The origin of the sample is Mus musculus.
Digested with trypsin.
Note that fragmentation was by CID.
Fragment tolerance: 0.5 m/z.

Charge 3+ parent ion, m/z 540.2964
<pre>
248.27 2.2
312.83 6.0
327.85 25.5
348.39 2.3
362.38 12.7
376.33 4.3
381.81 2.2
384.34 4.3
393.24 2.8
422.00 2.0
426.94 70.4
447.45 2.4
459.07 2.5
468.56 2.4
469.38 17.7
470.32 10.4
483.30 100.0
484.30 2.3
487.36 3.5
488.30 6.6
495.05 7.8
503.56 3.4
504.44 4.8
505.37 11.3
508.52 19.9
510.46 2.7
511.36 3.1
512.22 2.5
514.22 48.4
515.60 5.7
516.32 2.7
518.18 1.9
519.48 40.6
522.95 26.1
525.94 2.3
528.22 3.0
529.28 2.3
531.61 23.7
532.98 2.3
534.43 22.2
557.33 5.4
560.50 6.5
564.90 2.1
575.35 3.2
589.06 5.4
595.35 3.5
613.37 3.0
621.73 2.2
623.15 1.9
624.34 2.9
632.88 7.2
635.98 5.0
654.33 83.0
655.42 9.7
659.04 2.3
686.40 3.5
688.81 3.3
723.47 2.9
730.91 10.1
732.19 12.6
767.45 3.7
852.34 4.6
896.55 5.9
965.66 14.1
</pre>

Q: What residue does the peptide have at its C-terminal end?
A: Arginine, i.e. R.

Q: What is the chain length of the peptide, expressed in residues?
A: The peptide is 12 residues long.

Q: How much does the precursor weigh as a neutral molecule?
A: 1617.867 Da, where the mass equals 3 times (m/z − 1.00728).

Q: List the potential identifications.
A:
#1 [TMT6plex]-QHEVEIPSPTPR (prob. 99%)

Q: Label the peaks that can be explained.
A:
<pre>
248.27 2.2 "unknown"
312.83 6.0 "unknown"
327.85 25.5 "y6^2"
348.39 2.3 "unknown"
362.38 12.7 "b4^2"
376.33 4.3 "unknown"
381.81 2.2 "unknown"
384.34 4.3 "y7^2"
393.24 2.8 "unknown"
422.00 2.0 "unknown"
426.94 70.4 "b5^2"
447.45 2.4 "unknown"
459.07 2.5 "unknown"
468.56 2.4 "unknown"
469.38 17.7 "unknown"
470.32 10.4 "unknown"
483.30 100.0 "b6^2"
484.30 2.3 "unknown"
487.36 3.5 "unknown"
488.30 6.6 "unknown"
495.05 7.8 "unknown"
503.56 3.4 "unknown"
504.44 4.8 "unknown"
505.37 11.3 "unknown"
508.52 19.9 "unknown"
510.46 2.7 "unknown"
511.36 3.1 "unknown"
512.22 2.5 "unknown"
514.22 48.4 "unknown"
515.60 5.7 "unknown"
516.32 2.7 "unknown"
518.18 1.9 "unknown"
519.48 40.6 "unknown"
522.95 26.1 "b7-H2O^2"
525.94 2.3 "unknown"
528.22 3.0 "unknown"
529.28 2.3 "unknown"
531.61 23.7 "b7^2"
532.98 2.3 "unknown"
534.43 22.2 "p-H2O^3"
557.33 5.4 "y5"
560.50 6.5 "unknown"
564.90 2.1 "unknown"
575.35 3.2 "b8^2"
589.06 5.4 "unknown"
595.35 3.5 "unknown"
613.37 3.0 "unknown"
621.73 2.2 "unknown"
623.15 1.9 "unknown"
624.34 2.9 "b3"
632.88 7.2 "unknown"
635.98 5.0 "unknown"
654.33 83.0 "y6"
655.42 9.7 "y6 iso1"
659.04 2.3 "unknown"
686.40 3.5 "unknown"
688.81 3.3 "unknown"
723.47 2.9 "b4"
730.91 10.1 "unknown"
732.19 12.6 "unknown"
767.45 3.7 "y7"
852.34 4.6 "b5"
896.55 5.9 "y8"
965.66 14.1 "b6"
</pre>